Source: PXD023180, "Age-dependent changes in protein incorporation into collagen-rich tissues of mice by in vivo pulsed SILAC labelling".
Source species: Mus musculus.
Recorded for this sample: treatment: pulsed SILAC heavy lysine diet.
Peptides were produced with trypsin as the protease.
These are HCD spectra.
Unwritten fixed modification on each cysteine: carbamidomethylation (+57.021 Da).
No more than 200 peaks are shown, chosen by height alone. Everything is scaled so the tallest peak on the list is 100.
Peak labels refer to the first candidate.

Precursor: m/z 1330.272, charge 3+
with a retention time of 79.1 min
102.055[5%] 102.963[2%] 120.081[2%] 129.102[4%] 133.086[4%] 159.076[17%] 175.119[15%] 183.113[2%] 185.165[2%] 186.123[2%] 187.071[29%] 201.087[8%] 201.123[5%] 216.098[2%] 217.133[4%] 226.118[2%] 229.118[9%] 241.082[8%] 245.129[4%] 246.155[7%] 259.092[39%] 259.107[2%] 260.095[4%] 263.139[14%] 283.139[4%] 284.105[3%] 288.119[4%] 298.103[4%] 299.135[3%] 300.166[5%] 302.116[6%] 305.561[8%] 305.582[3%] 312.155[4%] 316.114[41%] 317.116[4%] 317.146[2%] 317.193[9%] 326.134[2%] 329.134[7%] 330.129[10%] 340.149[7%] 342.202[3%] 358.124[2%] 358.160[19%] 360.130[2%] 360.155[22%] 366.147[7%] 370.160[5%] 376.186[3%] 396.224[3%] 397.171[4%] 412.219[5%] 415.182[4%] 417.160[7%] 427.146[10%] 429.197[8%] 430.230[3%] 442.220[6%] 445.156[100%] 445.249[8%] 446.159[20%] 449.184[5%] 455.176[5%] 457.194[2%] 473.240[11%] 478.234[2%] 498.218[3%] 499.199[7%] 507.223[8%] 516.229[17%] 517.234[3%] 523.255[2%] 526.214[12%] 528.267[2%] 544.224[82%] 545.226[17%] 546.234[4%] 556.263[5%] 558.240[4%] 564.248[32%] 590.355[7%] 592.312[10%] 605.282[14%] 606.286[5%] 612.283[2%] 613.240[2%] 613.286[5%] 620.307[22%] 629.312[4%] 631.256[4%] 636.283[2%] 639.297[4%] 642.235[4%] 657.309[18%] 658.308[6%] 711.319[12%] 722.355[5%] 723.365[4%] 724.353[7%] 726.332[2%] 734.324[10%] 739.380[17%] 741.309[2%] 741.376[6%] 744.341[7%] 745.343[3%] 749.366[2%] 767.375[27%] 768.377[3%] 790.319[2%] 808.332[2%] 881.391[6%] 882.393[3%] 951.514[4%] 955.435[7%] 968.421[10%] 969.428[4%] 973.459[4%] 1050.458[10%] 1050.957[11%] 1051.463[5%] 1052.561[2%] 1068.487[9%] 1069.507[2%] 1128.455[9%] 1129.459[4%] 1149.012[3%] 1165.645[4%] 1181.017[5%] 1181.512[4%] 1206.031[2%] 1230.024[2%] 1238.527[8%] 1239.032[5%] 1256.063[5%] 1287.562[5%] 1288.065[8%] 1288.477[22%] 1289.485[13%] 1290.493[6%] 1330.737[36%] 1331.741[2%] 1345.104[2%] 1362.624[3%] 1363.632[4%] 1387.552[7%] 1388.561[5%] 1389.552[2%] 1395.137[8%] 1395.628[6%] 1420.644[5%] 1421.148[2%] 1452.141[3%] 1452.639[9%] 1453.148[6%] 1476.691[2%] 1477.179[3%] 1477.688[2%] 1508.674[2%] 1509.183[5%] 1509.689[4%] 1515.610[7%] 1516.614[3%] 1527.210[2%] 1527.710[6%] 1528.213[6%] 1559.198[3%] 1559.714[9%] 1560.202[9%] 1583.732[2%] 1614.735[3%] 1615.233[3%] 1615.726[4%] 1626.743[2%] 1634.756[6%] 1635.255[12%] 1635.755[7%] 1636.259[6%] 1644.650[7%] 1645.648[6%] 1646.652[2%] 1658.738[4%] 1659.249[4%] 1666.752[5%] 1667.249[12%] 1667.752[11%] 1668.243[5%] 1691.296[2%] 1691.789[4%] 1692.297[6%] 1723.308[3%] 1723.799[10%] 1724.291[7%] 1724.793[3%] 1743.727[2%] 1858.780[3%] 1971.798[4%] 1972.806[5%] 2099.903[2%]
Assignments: 175.119 is y1, 246.155 is y2, 317.193 is y3, 445.249 is y4, 605.282 is y5, 734.324 is y6, 881.391 is y7, 968.421 is y8, 1128.455 is y9, 1288.477 is y10, 1387.552 is y11, 1515.610 is y12, 1644.650 is y13, 1743.727 is y14, 1971.798 is y16, 2099.903 is y17, 1050.458 is y17++, 1287.562 is y21++, 1452.141 is y24++, 1508.674 is y25++, 1559.198 is y26++, 1666.752 is y28++, 1723.308 is y29++, 187.071 is b2, 316.114 is b3, 445.156 is b4, 544.224 is b5, 657.309 is b6, 744.341 is b7, 300.166 is y3-NH3, 1476.691 is y25-CH4SO++, 1527.210 is y26-CH4SO++, 1614.735 is y27-NH3++, 1634.756 is y28-CH4SO++, 1691.296 is y29-CH4SO++, 298.103 is b3-H2O, 427.146 is b4-H2O, 526.214 is b5-H2O, 639.297 is b6-H2O, 726.332 is b7-H2O, 955.435 is b9-H2O, 1069.507 is b10-NH3, 159.076 is a2, 288.119 is a3, 417.160 is a4, 516.229 is a5, 629.312 is a6, 183.113 is int. IS-H2O, 201.087 is int. AE, 201.123 is int. IS, 216.098 is int. SQ, 229.118 is int. EV, 241.082 is int. EE-H2O, 259.092 is int. EE, 299.135 is int. SQT-H2O, 317.146 is int. SQT, 330.129 is int. AEE, 340.149 is int. EEV-H2O, 342.202 is int. EVI, 358.160 is int. EEV, 360.130 is int. CQA, 429.197 is int. AEEV, 430.230 is int. ISQT, 102.055 is imm. E, 120.081 is imm. F, 260.095 is int. EE 13C, 317.116 is b3 13C, 446.159 is b4 13C, 517.234 is a5 13C, 545.226 is b5 13C, 546.234 is b5 13C2, 606.286 is y5 13C, 658.308 is b6 13C, 745.343 is b7 13C, 882.393 is y7 13C, 969.428 is y8 13C, 1050.957 is y17++ 13C, 1051.463 is y17++ 13C2, 1129.459 is y9 13C, 1288.065 is y21++ 13C, 1289.485 is y10 13C, 1290.493 is y10 13C2, 1388.561 is y11 13C, 1389.552 is y11 13C2, 1452.639 is y24++ 13C, 1453.148 is y24++ 13C2, 1509.183 is y25++ 13C, 1509.689 is y25++ 13C2, 1516.614 is y12 13C, 1527.710 is y26-CH4SO++ 13C, 1528.213 is y26-CH4SO++ 13C2, 1615.233 is y27-NH3++ 13C, 1615.726 is y27-NH3++ 13C2, 1635.255 is y28-CH4SO++ 13C, 1635.755 is y28-CH4SO++ 13C2, 1636.259 is y28-CH4SO++ 13C3, 1645.648 is y13 13C, 1646.652 is y13 13C2, 1667.249 is y28++ 13C, 1667.752 is y28++ 13C2, 1668.243 is y28++ 13C3, 1691.789 is y29-CH4SO++ 13C, 1692.297 is y29-CH4SO++ 13C2, 1723.799 is y29++ 13C, 1724.291 is y29++ 13C2, 1724.793 is y29++ 13C3, 1972.806 is y16 13C
Candidate: DAEEVISQTIDTIVDM[Oxidation]IKNNVEQVCCSFECQAAR - very strong
Molecular formula: C163H266N46O62S4 | Theoretical neutral mass: 3987.7959 Da | Matched intensity: 64% | Source protein: Collagen alpha-1(VI) chain (Col6a1, Q04857) | Protein positions: 222-255 | Organism: Mus musculus | Precursor neutral mass: 3987.794 Da | Order not shown by the fragments: D1-A2, D11-I13, V14-I17